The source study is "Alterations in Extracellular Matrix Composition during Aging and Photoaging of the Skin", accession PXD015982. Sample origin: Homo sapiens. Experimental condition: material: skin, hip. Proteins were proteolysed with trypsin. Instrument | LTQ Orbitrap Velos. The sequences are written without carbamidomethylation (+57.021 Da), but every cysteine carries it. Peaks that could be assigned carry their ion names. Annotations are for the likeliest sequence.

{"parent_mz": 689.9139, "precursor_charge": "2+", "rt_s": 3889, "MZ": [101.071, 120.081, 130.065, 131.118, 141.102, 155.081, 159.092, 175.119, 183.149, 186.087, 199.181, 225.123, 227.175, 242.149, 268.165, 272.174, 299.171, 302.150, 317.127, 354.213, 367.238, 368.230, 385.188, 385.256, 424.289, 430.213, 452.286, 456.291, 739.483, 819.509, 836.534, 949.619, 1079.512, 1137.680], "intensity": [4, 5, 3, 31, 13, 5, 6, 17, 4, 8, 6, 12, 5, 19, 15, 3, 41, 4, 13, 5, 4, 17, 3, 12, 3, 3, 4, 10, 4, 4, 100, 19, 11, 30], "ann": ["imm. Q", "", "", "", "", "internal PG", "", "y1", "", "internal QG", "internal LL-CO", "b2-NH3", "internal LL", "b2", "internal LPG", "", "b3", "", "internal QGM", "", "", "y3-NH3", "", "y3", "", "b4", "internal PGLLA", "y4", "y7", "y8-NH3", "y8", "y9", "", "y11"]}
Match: LQGMLPGLLAPLR 0.99
Mods: none
Monoisotopic mass: 1377.8166 Da
Bond coverage: 8 of 12
From protein: Collagen alpha-3(VI) chain (COL6A3, P12111)
Species: Homo sapiens
Observed mass: 1377.813 Da
Cleavage: one end was not made by the enzyme
Order taken from the database: L1-Q2, G7-L9, P11-L12